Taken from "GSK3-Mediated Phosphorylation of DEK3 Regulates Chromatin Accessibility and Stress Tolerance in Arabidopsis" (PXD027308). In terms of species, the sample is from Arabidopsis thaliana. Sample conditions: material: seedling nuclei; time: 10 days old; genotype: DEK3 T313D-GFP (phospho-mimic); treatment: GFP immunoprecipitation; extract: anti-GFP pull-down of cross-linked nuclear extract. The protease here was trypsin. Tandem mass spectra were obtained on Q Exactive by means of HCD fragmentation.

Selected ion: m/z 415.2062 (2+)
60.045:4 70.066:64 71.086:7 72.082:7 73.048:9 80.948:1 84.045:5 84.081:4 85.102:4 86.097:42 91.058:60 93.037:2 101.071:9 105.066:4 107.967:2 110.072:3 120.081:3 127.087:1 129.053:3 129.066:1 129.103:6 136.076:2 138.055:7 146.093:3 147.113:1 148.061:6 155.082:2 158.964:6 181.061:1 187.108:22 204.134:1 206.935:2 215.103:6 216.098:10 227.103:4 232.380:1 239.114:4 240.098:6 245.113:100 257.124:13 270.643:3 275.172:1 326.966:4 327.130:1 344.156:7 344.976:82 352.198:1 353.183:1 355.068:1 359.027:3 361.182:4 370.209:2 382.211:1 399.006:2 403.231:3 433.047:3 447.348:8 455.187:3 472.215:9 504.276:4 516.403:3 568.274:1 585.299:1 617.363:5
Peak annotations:
148.061	y1 +E
245.113	y2 +P
216.098	b2 +SQ
344.156	b3 +Q
472.215	b4 +Q
585.299	b5 +I
227.103	y2-H2O
327.130	b3-NH3
455.187	b4-NH3
568.274	b5-NH3
60.045	a1
257.124	internal QQ
370.209	internal QQI
70.066	Imm-P
84.045	Imm-E-H2O
86.097	Imm-L/I
101.071	Imm-Q
Suggested sequence: SQQQIPE - 0.90
Chemical formula: C34H56N10O14; Mass error: +0.1 ppm; Matched intensity: 47%; Backbone bonds with an ion: 5 of 6; Neutral mass: 828.398 Da; Order taken from the database: S1-Q2